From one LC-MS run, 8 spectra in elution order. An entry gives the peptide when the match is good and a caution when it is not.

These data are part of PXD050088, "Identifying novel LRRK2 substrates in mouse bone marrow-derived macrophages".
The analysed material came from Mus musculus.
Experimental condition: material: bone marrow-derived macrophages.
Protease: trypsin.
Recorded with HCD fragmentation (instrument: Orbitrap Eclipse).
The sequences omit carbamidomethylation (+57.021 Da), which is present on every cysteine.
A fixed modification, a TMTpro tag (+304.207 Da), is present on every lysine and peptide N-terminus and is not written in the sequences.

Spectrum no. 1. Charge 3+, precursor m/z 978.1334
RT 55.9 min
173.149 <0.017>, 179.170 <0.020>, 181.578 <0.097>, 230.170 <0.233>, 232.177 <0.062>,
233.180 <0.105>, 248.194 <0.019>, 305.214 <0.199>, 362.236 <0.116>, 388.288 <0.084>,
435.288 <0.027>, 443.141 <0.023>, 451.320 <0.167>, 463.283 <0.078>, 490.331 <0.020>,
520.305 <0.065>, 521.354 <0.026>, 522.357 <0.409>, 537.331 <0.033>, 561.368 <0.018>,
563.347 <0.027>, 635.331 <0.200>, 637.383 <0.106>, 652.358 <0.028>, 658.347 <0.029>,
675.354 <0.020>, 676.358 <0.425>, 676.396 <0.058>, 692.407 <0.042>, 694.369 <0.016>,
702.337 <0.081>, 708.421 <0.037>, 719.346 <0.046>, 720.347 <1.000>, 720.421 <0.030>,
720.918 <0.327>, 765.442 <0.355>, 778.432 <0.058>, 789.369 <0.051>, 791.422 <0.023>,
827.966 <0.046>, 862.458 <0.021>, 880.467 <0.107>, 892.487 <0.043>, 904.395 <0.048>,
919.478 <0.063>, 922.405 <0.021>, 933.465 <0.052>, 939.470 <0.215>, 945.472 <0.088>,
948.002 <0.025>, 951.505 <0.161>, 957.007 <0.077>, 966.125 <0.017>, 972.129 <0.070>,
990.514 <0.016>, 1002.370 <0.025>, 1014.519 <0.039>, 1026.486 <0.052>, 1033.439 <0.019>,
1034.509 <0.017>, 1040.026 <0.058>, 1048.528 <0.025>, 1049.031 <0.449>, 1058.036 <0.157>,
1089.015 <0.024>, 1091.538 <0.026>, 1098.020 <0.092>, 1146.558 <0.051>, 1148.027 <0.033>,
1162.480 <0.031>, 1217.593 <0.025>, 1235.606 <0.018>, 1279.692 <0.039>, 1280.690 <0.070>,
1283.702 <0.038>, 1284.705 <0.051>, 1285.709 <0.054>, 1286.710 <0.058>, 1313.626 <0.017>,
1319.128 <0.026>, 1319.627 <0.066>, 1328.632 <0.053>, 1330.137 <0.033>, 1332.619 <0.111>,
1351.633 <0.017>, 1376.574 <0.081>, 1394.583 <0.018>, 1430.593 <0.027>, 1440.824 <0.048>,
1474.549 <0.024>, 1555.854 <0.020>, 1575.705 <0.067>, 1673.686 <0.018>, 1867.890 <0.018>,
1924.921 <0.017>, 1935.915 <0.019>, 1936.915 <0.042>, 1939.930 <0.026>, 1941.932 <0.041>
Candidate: TGDCS(+79.97)DEEVDGKADGADAK [probable, 85%]
Matched intensity: 39% | Bonds covered: 16 of 18 | Source protein: Myosin-9 (Myh9, Q8VDD5) | Residues: 1939-1957 | Stretches of unproven order: T1-G2, D3-C4
Fragment assignments: intact tag = 305.214, a(2) = 435.288, y(1) = 451.320, b(2) = 463.283, y(2) = 522.357, int. GKA = 561.368, y(3) = 637.383, int. DGKA = 676.396, y(8)++ = 692.407, y(4) = 708.421, y(9)++ = 720.918, y(5) = 765.442, y(10)++ = 778.432, y(11)++ = 827.966, y(6)-H2O = 862.458, y(6) = 880.467, y(12)++ = 892.487, precursor-H3PO4+++ = 945.472, y(13)-H2O++ = 948.002, y(7) = 951.505, y(13)++ = 957.007, precursor-H2O+++ = 972.129, y(14)++ = 1014.519, y(15)-H3PO4++ = 1049.031, y(15)-H2O++ = 1089.015, y(15)++ = 1098.020, y(9) = 1440.824, y(10) = 1555.854

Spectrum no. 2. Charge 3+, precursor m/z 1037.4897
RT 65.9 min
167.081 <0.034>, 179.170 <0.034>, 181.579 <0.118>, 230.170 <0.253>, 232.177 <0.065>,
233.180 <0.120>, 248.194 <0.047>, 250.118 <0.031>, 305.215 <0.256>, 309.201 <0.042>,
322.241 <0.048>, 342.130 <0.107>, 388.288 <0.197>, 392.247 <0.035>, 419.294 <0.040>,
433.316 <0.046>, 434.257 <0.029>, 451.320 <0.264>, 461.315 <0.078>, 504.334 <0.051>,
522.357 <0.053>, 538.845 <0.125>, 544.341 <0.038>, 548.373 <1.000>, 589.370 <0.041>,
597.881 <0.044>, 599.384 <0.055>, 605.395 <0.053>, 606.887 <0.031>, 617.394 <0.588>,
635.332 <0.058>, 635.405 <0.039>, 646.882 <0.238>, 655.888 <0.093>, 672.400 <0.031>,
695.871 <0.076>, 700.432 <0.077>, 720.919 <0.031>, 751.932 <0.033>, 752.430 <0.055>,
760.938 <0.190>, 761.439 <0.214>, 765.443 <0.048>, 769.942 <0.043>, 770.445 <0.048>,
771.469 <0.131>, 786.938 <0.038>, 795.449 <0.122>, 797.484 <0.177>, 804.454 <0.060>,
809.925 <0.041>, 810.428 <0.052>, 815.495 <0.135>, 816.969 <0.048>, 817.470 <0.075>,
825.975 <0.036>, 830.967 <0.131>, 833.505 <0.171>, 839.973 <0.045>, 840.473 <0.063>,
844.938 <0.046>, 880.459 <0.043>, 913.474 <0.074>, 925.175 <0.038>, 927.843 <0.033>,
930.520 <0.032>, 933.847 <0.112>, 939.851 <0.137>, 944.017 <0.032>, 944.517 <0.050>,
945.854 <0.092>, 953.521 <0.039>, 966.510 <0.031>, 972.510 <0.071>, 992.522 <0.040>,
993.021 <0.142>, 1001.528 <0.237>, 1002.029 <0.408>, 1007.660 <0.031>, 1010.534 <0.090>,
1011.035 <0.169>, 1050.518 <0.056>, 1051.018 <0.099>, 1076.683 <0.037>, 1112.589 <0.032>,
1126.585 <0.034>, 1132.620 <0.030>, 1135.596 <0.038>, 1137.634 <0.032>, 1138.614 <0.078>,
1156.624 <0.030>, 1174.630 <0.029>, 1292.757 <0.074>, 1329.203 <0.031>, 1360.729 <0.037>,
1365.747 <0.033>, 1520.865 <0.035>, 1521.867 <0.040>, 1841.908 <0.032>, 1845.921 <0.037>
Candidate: RKNS(+79.97)TDLDS(+79.97)APEDPTS(+79.97)PK [probable, 90%]
Matched intensity: 44% | Bonds covered: 7 of 17 | Source protein: Protein capicua homolog (Cic, Q924A2) | Residues: 2296-2313 | Stretches of unproven order: K2-N3, S4-D6, L7-D8, S9-D13, P14-S16
Fragment assignments: intact tag = 305.215, y(3)-H3PO4++ = 309.201, int. PED = 342.130, a(1) = 433.316, y(1) = 451.320, b(1) = 461.315, b(3)++ = 504.334, b(4)-H3PO4++ = 538.845, y(2) = 548.373, b(5)-H3PO4++ = 589.370, y(3)-H3PO4 = 617.394, b(6)-H3PO4++ = 646.882, b(6)++ = 695.871, b(8)-H3PO4++ = 760.938, b(8)-H3PO4++ isotope = 761.439, b(8)++ = 809.925, b(8)++ isotope = 810.428, y(5)-H3PO4 = 815.495, y(5) = 913.474, y(6)-H3PO4 = 930.520, b(3) = 1007.660, b(13)-H3PO4++ = 1050.518, b(13)-H3PO4++ isotope = 1051.018, b(4)-H3PO4 = 1076.683, y(8)-H3PO4 = 1156.624, b(6)-H3PO4 = 1292.757, b(8)-H3PO4 = 1520.865, b(8)-H3PO4 isotope = 1521.867

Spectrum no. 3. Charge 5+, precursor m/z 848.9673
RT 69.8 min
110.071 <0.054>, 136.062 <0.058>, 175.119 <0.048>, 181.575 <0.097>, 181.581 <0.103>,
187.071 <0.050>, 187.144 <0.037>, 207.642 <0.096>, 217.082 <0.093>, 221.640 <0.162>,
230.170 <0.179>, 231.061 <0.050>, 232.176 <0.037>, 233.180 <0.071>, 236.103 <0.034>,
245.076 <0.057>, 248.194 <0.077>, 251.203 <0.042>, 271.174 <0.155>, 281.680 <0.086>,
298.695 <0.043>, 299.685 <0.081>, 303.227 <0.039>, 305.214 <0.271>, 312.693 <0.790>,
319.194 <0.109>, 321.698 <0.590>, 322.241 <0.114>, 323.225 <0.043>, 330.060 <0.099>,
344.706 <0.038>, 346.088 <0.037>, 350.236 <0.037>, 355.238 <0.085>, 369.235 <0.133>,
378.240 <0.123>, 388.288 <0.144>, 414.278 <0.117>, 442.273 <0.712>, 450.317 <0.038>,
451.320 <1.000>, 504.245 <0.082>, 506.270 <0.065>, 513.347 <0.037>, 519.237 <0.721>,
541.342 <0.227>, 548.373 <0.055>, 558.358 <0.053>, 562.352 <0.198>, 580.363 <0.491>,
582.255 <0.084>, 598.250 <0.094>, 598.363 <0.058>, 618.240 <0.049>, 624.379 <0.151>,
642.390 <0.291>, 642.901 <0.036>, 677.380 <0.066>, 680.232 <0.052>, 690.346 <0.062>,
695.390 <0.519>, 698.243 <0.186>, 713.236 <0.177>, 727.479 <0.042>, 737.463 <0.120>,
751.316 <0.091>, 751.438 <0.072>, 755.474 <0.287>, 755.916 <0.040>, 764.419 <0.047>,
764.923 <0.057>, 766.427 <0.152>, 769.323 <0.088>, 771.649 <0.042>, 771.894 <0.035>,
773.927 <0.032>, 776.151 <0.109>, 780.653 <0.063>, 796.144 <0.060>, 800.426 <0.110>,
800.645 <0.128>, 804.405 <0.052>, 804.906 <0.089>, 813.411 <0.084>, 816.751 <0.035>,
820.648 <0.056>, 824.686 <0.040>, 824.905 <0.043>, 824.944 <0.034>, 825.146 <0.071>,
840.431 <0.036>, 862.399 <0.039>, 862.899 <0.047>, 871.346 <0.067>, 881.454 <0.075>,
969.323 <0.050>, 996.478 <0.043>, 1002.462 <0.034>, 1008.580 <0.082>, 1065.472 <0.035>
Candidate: HVTLPSS(+79.97)PRS(+79.97)NT(+79.97)PM(+15.99)GDKDDDDDDDADEK [likely, 70%]; or HVTLPS(+79.97)SPRS(+79.97)NT(+79.97)PM(+15.99)GDKDDDDDDDADEK [unlikely, 20%]; or HVTLPS(+79.97)S(+79.97)PRSNT(+79.97)PM(+15.99)GDKDDDDDDDADEK [unlikely, 5%]
Source protein: E3 ubiquitin-protein ligase UBR4 (Ubr4, A2AN08) | Residues: 2710-2737
Fragment assignments (top candidate): imm H = 110.071, int. DA = 187.071, int. DE-CO = 217.082, b(1)++ = 221.640, int. DD = 231.061, int. DE = 245.076, b(2)++ = 271.174, y(2)-H2O++ = 281.680, intact tag = 305.214, b(3)-H2O++ = 312.693, b(3)++ = 321.698, int. DDD = 346.088, b(4)-H2O++ = 369.235, b(4)++ = 378.240, a(1) = 414.278, b(1) = 442.273, y(1) = 451.320, a(2) = 513.347, b(2) = 541.342, y(2)-H2O = 562.352, y(2) = 580.363, b(3)-H2O = 624.379, b(3) = 642.390, y(3)-H2O = 677.380, y(3) = 695.390, a(4) = 727.479, b(4)-H2O = 737.463, b(4) = 755.474, y(4) = 766.427, b(11)-H3PO4++ = 771.894, b(12)-H3PO4++ = 862.399, b(12)-H3PO4++ isotope = 862.899, y(5) = 881.454, y(6) = 996.478, y(12)++ = 1002.462, b(7)-H3PO4 = 1008.580

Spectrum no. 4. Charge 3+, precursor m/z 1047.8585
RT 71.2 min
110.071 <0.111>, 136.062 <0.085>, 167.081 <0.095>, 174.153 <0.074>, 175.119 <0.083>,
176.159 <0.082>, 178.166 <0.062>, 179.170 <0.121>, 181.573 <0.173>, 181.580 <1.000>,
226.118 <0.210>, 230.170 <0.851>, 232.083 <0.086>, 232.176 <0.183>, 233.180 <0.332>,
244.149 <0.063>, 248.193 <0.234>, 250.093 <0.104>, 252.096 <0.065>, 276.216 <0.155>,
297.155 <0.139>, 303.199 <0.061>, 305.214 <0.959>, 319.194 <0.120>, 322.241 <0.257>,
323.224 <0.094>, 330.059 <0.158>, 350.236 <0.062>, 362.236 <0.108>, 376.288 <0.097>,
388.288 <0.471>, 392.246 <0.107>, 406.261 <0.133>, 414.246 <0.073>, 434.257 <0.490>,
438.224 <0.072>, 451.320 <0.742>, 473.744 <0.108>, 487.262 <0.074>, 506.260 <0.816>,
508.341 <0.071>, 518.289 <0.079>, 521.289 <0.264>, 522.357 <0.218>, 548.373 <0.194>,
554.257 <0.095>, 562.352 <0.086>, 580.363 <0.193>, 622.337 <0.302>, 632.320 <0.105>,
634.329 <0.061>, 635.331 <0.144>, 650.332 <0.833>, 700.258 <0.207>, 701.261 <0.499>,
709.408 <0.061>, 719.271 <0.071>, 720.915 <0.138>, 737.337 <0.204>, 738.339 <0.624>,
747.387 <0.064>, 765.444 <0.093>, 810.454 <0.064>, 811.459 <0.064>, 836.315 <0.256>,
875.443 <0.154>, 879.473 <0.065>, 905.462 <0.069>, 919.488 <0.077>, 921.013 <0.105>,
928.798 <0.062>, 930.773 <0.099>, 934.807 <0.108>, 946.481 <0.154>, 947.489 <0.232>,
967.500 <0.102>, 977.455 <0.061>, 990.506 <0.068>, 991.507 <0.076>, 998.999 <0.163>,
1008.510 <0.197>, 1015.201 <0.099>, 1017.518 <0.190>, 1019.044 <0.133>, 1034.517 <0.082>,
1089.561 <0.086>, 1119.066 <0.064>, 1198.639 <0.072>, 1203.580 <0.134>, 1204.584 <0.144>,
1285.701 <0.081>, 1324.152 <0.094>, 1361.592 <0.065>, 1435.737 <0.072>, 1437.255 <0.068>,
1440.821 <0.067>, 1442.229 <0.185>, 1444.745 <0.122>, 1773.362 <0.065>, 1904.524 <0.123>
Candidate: ESEPQAAADATEVKES(+79.97)TEEK [probable, 95%]
Matched intensity: 34% | Bonds covered: 13 of 19 | Source protein: Brain acid soluble protein 1 (Basp1, Q91XV3) | Residues: 39-58 | Stretches of unproven order: A8-D9, A10-E15
Fragment assignments: int. PQA = 297.155, intact tag = 305.214, a(1) = 406.261, b(1) = 434.257, y(1) = 451.320, b(2) = 521.289, int. PQAAAD = 554.257, y(2)-H2O = 562.352, y(2) = 580.363, a(3) = 622.337, b(3)-H2O = 632.320, b(3) = 650.332, y(3) = 709.408, y(7)-H3PO4++ = 720.915, b(4) = 747.387, y(4) = 810.454, y(4) isotope = 811.459, b(5) = 875.443, y(5)-H3PO4 = 879.473, y(11)-H3PO4++ = 921.013, b(6) = 946.481, y(5) = 977.455, y(6)-H3PO4 = 1008.510, precursor-H3PO4+++ = 1015.201, b(7) = 1017.518, b(9) = 1203.580, b(9) isotope = 1204.584, y(7)-H3PO4 = 1440.821

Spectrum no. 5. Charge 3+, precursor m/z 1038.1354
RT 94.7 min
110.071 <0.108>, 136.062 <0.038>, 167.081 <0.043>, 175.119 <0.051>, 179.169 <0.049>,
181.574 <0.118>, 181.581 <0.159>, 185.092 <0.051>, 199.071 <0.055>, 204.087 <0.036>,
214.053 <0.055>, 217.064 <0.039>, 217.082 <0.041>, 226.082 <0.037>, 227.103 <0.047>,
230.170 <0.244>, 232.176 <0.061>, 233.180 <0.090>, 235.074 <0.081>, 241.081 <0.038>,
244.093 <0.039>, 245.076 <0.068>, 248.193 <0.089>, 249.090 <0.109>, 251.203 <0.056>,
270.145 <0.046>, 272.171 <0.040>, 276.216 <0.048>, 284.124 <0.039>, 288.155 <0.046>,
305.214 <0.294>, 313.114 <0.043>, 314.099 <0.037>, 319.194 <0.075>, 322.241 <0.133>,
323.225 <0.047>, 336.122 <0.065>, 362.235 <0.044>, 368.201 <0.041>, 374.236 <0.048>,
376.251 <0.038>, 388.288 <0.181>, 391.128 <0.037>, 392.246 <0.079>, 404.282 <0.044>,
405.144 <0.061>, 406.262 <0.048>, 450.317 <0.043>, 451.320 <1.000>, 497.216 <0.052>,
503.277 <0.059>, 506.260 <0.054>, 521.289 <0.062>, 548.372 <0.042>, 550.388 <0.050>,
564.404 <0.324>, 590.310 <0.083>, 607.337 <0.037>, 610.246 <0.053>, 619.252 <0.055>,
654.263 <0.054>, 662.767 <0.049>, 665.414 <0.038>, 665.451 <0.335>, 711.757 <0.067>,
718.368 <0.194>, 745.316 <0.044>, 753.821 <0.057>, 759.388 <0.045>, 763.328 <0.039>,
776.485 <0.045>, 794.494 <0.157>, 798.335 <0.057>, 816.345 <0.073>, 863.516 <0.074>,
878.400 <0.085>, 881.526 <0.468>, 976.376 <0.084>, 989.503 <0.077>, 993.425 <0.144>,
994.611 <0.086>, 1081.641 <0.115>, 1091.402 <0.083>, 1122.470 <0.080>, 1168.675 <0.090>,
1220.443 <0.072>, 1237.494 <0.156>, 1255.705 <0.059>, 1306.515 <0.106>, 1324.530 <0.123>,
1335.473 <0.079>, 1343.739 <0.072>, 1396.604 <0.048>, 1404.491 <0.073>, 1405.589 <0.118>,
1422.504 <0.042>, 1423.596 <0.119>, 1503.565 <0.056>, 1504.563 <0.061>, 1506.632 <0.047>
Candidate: SES(+79.97)QCDEDSVTM(+15.99)SSSSLSETLK as its M+1 isotope [probable, 95%]
Matched intensity: 60% | Bonds covered: 17 of 21 | Source protein: Hamartin (Tsc1, Q9EP53) | Residues: 1094-1115 | Stretches of unproven order: S3-Q4, V10-S13
Fragment assignments: int. SE-H2O = 199.071, int. M(+15.99)S-H2O = 217.064, int. SE = 217.082, int. M(+15.99)S = 235.074, int. DE = 245.076, int. TM(+15.99) = 249.090, int. SVT-H2O = 270.145, int. SVT = 288.155, intact tag = 305.214, int. TM(+15.99)S = 336.122, b(1) = 392.246, y(1) = 451.320, b(2)-H2O = 503.277, b(2) = 521.289, y(2) = 564.404, b(3)-H3PO4 = 590.310, y(3) = 665.451, b(4)-H3PO4 = 718.368, y(4)-H2O = 776.485, y(4) = 794.494, b(4)-H2O = 798.335, b(4) = 816.345, y(5)-H2O = 863.516, b(5)-H3PO4 = 878.400, y(5) = 881.526, b(5) = 976.376, b(6)-H3PO4 = 993.425, y(6) = 994.611, y(7) = 1081.641, b(6) = 1091.402, b(7)-H3PO4 = 1122.470, y(8) = 1168.675, b(7) = 1220.443, b(8)-H3PO4 = 1237.494, y(9) = 1255.705, b(9)-H3PO4 = 1324.530, b(8) = 1335.473, b(9)-H2O = 1404.491, b(9) = 1422.504, b(10)-H3PO4 = 1423.596, b(10)-H2O = 1503.565, b(10)-H2O isotope = 1504.563

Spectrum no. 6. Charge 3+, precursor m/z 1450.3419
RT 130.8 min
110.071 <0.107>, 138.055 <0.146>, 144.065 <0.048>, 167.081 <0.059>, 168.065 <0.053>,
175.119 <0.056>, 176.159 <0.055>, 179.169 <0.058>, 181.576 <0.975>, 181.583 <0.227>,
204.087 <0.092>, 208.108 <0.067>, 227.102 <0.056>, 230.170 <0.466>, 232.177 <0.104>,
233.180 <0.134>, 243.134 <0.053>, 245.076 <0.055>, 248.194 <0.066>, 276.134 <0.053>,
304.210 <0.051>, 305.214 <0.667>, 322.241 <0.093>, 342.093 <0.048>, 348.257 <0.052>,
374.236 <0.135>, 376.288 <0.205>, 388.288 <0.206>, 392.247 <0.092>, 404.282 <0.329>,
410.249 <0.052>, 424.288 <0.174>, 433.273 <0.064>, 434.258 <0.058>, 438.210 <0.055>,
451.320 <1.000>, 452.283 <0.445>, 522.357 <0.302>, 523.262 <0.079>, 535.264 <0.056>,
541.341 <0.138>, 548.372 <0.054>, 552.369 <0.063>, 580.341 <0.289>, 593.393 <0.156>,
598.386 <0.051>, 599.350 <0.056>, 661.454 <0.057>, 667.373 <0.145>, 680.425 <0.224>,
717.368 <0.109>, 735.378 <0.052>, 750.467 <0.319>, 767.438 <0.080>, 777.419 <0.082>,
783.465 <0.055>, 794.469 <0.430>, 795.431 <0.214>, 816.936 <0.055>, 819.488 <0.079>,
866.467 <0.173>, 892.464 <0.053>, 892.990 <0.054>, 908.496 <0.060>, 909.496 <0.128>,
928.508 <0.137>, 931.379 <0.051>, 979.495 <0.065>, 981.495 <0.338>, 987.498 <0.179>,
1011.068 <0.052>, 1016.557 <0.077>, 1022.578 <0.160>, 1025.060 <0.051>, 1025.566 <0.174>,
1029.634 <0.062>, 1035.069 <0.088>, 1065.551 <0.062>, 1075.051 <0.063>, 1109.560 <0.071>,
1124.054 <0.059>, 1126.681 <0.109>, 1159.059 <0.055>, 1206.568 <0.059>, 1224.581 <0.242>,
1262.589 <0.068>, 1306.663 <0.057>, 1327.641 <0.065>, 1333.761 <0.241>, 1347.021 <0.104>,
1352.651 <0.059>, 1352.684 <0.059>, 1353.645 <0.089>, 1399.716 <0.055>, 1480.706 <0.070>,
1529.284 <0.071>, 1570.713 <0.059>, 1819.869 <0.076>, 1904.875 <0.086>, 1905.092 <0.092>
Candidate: FQSQADQDQQASGLQS(+79.97)PPS(+79.97)RDLS(+79.97)PTLLDNSAAK [possible, 40%]; or FQSQADQDQQAS(+79.97)GLQS(+79.97)PPSRDLS(+79.97)PTLLDNSAAK [unlikely, 35%]; or FQSQADQDQQAS(+79.97)GLQSPPS(+79.97)RDLS(+79.97)PTLLDNSAAK [unlikely, 15%]; or FQSQADQDQQAS(+79.97)GLQS(+79.97)PPS(+79.97)RDLSPTLLDNSAAK [unlikely, 5%]
Source protein: CTTNBP2 N-terminal-like protein (Cttnbp2nl, Q99LJ0) | Residues: 466-498
Fragment assignments (top candidate): intact tag = 305.214, a(1) = 424.288, y(1) = 451.320, b(1) = 452.283, y(2) = 522.357, b(2) = 580.341, y(3) = 593.393, b(3) = 667.373, y(4) = 680.425, a(4) = 767.438, b(4)-H2O = 777.419, y(5) = 794.469, b(4) = 795.431, b(5) = 866.467, y(6)-NH3 = 892.464, y(6) = 909.496, b(6) = 981.495, y(7) = 1022.578, b(7) = 1109.560, b(8)-H2O = 1206.568, b(8) = 1224.581, y(10) = 1333.761, b(9) = 1352.651, b(9) isotope = 1353.645, b(10) = 1480.706

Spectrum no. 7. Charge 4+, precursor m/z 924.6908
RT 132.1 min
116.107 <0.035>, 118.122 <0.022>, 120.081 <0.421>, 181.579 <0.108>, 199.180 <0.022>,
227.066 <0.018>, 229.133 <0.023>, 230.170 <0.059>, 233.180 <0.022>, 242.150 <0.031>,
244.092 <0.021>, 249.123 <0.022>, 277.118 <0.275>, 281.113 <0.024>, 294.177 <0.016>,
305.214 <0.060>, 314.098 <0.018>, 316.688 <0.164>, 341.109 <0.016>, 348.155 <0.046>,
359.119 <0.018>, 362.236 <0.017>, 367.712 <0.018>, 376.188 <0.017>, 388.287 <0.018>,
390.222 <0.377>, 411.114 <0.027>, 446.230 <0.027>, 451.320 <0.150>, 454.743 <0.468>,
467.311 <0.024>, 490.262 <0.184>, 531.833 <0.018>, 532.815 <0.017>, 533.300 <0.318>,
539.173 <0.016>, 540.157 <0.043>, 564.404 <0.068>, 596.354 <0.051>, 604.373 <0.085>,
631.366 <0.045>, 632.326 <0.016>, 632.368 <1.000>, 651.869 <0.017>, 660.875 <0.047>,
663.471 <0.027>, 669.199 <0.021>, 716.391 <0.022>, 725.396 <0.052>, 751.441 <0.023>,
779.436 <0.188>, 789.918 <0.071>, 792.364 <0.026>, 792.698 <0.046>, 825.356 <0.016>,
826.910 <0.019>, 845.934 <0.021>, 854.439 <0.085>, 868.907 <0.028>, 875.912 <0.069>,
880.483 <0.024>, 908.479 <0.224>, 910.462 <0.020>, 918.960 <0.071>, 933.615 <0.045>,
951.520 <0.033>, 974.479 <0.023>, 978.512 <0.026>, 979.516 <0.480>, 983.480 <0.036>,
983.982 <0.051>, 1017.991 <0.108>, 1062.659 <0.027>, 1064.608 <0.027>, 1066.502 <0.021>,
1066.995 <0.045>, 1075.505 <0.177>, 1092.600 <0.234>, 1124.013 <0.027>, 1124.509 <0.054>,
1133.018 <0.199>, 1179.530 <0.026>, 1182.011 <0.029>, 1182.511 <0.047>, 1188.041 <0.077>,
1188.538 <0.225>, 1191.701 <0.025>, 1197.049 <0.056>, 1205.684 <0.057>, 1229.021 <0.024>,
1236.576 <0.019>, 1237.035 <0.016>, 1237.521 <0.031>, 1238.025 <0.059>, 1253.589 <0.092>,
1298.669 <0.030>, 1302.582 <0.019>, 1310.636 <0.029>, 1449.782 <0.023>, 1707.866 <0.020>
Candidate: GGNVFEALIQDDS(+79.97)EEEEEEEENRVLK [confident, 99%]
Matched intensity: 67% | Bonds covered: 21 of 25 | Source protein: ATP-binding cassette sub-family F member 1 (Abcf1, Q6P542) | Residues: 126-151 | Stretches of unproven order: G2-N3, D11-S13, N22-R23
Fragment assignments: imm F = 120.081, int. IQ = 242.150, int. QD = 244.092, int. FE-CO = 249.123, int. FE = 277.118, intact tag = 305.214, int. FEA = 348.155, int. QDD = 359.119, b(1) = 362.236, int. VFE = 376.188, y(1) = 451.320, y(5)++ = 467.311, y(6)++ = 531.833, b(3) = 533.300, y(2) = 564.404, y(7)++ = 596.354, a(4) = 604.373, b(4) = 632.368, y(8)-H2O++ = 651.869, y(8)++ = 660.875, y(3) = 663.471, y(9)-H2O++ = 716.391, y(9)++ = 725.396, a(5) = 751.441, b(5) = 779.436, y(10)++ = 789.918, y(11)++ = 854.439, a(6) = 880.483, b(6) = 908.479, y(12)++ = 918.960, y(5) = 933.615, a(7) = 951.520, y(13)-H2O++ = 974.479, b(7) = 979.516, y(13)++ = 983.480, y(13)++ isotope = 983.982, y(14)-H3PO4++ = 1017.991, y(6) = 1062.659, a(8) = 1064.608, y(15)-H3PO4++ = 1075.505, b(8) = 1092.600, y(16)-H3PO4++ = 1133.018, y(16)++ = 1182.011, y(16)++ isotope = 1182.511, y(7) = 1191.701, y(17)-H3PO4++ = 1197.049, b(9) = 1205.684, y(17)-H2O++ = 1237.035, y(17)-NH3++ = 1237.521, y(17)-NH3++ isotope = 1238.025, y(18)-H3PO4++ = 1253.589, y(18)++ = 1302.582, y(9) = 1449.782, y(11) = 1707.866

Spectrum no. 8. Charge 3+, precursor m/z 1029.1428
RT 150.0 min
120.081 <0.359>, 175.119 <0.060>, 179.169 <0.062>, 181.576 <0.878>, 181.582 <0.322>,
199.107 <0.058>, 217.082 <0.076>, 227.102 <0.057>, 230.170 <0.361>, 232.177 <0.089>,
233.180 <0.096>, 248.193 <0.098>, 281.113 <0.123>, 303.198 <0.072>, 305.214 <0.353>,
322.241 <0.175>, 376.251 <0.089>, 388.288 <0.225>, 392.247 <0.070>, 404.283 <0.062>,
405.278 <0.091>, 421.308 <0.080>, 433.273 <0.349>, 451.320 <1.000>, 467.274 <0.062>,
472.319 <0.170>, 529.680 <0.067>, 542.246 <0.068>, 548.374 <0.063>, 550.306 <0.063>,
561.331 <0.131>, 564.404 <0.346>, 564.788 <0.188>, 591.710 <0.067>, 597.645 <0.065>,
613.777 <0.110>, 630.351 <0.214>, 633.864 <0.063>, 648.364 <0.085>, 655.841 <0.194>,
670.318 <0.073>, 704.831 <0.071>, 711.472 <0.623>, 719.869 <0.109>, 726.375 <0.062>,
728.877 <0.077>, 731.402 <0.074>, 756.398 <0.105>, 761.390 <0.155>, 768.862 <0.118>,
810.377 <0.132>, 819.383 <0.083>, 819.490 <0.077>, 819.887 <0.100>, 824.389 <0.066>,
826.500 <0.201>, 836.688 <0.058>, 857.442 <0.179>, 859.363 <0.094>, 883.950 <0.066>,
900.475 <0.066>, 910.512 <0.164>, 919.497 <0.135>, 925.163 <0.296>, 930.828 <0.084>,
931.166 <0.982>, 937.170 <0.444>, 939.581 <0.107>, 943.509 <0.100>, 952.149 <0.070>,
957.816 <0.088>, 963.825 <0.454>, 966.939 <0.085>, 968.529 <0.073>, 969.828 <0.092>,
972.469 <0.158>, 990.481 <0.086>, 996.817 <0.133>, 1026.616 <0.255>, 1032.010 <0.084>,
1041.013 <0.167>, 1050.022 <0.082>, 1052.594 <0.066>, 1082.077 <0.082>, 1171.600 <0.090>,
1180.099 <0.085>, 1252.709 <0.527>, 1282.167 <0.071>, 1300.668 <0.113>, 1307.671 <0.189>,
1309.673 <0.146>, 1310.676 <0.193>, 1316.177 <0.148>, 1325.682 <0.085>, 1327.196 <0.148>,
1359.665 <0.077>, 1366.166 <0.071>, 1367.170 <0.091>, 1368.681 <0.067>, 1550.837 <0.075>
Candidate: QQST(+79.97)GS(+79.97)DRLSQT(+79.97)PESLDFLK [possible, 55%]; or QQST(+79.97)GS(+79.97)DRLS(+79.97)QTPESLDFLK [unlikely, 20%]; or QQS(+79.97)TGS(+79.97)DRLSQT(+79.97)PESLDFLK [unlikely, 15%]
Source protein: Unconventional myosin-Ie (Myo1e, E9Q634) | Residues: 999-1018
Fragment assignments (top candidate): imm F = 120.081, intact tag = 305.214, a(1) = 405.278, b(1) = 433.273, y(1) = 451.320, int. PESLD = 542.246, b(2) = 561.331, y(2) = 564.404, b(8)-H3PO4++ = 613.777, b(3)-H2O = 630.351, b(3) = 648.364, b(9)-H3PO4++ = 670.318, y(3) = 711.472, b(4)-H3PO4 = 731.402, y(4) = 826.500, y(13)-H3PO4++ = 910.512, y(5) = 939.581, y(6) = 1026.616, y(8) = 1252.709, y(11)-H3PO4 = 1550.837